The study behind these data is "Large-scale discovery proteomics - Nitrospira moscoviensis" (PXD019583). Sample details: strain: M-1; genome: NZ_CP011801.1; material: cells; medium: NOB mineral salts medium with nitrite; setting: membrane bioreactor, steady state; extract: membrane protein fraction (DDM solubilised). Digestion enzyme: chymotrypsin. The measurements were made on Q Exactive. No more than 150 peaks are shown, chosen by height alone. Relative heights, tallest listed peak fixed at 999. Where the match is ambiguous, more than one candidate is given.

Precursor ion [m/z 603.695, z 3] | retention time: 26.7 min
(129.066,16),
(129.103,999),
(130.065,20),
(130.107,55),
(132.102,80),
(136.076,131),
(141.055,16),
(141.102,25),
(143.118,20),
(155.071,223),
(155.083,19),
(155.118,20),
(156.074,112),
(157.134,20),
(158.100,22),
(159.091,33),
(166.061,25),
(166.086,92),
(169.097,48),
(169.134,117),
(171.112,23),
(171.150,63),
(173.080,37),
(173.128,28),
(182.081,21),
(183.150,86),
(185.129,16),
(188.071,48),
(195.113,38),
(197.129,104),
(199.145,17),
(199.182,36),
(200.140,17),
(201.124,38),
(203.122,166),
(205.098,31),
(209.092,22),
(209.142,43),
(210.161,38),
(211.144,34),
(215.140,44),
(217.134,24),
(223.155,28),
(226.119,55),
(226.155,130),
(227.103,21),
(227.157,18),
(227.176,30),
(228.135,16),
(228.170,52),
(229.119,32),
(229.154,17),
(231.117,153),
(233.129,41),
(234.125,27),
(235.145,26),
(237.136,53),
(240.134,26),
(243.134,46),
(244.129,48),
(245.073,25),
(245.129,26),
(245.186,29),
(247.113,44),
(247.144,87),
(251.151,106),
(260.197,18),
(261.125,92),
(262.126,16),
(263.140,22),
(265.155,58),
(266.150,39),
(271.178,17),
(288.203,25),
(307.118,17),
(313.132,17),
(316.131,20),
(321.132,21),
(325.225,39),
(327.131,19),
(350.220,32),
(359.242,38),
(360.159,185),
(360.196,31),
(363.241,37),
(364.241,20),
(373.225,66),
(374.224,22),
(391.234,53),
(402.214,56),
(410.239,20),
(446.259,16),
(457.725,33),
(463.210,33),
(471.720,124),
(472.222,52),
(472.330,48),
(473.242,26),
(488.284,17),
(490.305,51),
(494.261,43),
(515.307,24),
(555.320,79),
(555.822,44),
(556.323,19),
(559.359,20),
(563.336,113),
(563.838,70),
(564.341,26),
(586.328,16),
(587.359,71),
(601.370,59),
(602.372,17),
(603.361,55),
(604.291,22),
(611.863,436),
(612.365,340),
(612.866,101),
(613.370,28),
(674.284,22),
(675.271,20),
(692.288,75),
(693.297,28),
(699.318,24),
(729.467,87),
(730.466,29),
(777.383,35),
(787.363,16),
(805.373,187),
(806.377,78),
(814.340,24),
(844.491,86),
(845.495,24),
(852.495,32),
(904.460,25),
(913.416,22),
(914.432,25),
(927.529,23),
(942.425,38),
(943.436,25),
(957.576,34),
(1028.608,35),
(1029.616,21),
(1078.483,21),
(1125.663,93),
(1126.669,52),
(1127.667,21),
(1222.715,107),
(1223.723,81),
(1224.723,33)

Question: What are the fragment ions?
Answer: 132.102 y1+, 288.203 y2+, 359.242 y3+, 472.330 y4+, 601.370 y5+, 729.467 y6+, 844.491 y7+, 957.576 y8+, 1028.608 y9+, 1125.663 y10+, 563.336 y10++, 1222.715 y11+, 611.863 y11++, 228.170 b2+, 391.234 b3+, 488.284 b4+, 587.359 b5+, 852.495 b8+, 271.178 y2-NH3+, 210.161 b2-H2O+, 211.144 b2-NH3+, 373.225 b3-H2O+, 363.241 a3+, 559.359 a5+, 266.150 int. PPA, 494.261 int. PPAID, 136.076 imm(Y), 374.224 b3-H2O+ isotope, 563.838 y10++ isotope, 564.341 y10++ 2nd isotope, 602.372 y5+ isotope, 612.365 y11++ isotope, 612.866 y11++ 2nd isotope, 613.370 y11++ 3rd isotope, 730.466 y6+ isotope, 845.495 y7+ isotope, 1029.616 y9+ isotope, 1126.669 y10+ isotope, 1127.667 y10+ 2nd isotope, 1223.723 y11+ isotope, 1224.723 y11+ 2nd isotope

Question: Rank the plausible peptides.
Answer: KVYPVPPAIDKEIARL (99%)

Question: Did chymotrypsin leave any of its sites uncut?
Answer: Zero missed sites.

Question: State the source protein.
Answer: Adenosylhomocysteinase (ahcY, A0A0K2G8F8), residues 376 to 391.

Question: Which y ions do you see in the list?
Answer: y1, y2, y3, y4, y5, y6, y7, y8, y9, y10 and y11.